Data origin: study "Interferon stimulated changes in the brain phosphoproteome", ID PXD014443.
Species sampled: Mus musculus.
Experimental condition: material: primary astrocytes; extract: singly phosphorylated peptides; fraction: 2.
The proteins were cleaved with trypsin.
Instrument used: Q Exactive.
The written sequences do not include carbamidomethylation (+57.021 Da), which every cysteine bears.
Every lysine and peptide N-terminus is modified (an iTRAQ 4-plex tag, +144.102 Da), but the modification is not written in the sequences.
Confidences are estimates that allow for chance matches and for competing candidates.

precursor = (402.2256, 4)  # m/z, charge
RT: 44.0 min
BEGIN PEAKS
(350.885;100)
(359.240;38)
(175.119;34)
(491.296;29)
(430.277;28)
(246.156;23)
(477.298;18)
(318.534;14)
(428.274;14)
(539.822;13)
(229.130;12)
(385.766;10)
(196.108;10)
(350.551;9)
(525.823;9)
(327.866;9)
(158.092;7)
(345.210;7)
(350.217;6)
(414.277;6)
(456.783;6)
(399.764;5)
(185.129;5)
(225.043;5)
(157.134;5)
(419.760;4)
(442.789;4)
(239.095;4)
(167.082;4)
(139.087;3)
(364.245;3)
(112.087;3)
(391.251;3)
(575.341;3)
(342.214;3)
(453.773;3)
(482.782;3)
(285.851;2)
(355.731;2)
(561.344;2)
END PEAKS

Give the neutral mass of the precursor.
The m/z less the proton mass (1.00728), all multiplied by 4, is 1604.873 Da.

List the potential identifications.
1) RKPGAGGS[Phospho]PALAR, confident, 99%

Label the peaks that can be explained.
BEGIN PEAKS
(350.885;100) ?
(359.240;38) y3
(175.119;34) y1
(491.296;29) b8-H3PO4^2+
(430.277;28) y4
(246.156;23) y2
(477.298;18) ?
(318.534;14) ?
(428.274;14) b6^2+
(539.822;13) b9-H3PO4^2+
(229.130;12) y2-NH3
(385.766;10) ?
(196.108;10) ?
(350.551;9) ?
(525.823;9) ?
(327.866;9) ?
(158.092;7) y1-NH3
(345.210;7) ?
(350.217;6) ?
(414.277;6) ?
(456.783;6) b7^2+
(399.764;5) b5^2+
(185.129;5) AL internal
(225.043;5) ?
(157.134;5) AL-CO internal
(419.760;4) b6-NH3^2+
(442.789;4) ?
(239.095;4) ?
(167.082;4) ?
(139.087;3) ?
(364.245;3) b4^2+
(112.087;3) Imm-R-NH3
(391.251;3) b5-NH3^2+
(575.341;3) b10-H3PO4^2+
(342.214;3) y3-NH3
(453.773;3) ?
(482.782;3) ?
(285.851;2) b6^3+
(355.731;2) b4-NH3^2+
(561.344;2) ?
END PEAKS

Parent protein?
MAP7 domain-containing protein 1 (Map7d1, A2AJI0), residues 394 to 406.

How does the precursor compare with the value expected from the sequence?
The m/z should be 402.2262 in theory, so the error is -1.4 ppm.